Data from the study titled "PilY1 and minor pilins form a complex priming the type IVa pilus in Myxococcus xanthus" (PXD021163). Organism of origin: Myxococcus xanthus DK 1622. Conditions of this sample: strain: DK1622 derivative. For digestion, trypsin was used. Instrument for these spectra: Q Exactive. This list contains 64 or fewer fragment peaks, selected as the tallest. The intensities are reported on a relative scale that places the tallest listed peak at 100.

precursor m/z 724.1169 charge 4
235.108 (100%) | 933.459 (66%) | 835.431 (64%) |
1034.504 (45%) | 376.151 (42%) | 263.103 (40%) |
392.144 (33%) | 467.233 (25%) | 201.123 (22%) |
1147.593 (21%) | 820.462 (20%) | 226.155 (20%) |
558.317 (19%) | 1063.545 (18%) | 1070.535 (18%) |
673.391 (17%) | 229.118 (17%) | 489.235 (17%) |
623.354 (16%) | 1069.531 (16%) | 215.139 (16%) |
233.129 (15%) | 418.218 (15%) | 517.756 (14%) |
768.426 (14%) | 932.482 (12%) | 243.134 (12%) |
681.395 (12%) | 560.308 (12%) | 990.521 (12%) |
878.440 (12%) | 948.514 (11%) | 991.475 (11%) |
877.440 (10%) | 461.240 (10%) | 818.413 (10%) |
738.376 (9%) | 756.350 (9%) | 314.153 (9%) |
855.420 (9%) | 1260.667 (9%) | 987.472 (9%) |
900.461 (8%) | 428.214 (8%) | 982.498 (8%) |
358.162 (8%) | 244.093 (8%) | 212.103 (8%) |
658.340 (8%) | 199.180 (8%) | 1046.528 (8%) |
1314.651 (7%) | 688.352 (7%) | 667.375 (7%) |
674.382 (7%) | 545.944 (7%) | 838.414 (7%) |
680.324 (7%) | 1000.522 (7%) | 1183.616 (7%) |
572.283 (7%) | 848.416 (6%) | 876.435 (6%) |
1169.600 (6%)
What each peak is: 558.317 [y4]; 933.459 [y7]; 467.233 [y7^2]; 1034.504 [y8]; 517.756 [y8^2]; 1147.593 [y9]; 1260.667 [y10]; 688.352 [y11^2]; 818.413 [y13^2]; 545.944 [y13^3]; 263.103 [b2]; 392.144 [b3]; 235.108 [a2]; 376.151 [internal PYD]; 461.240 [internal VTPY]; 489.235 [internal PYDI]
Possible peptides:
1. DFEVSPKPGTVTPYDIITPYN(+0.98)HFVR (likely)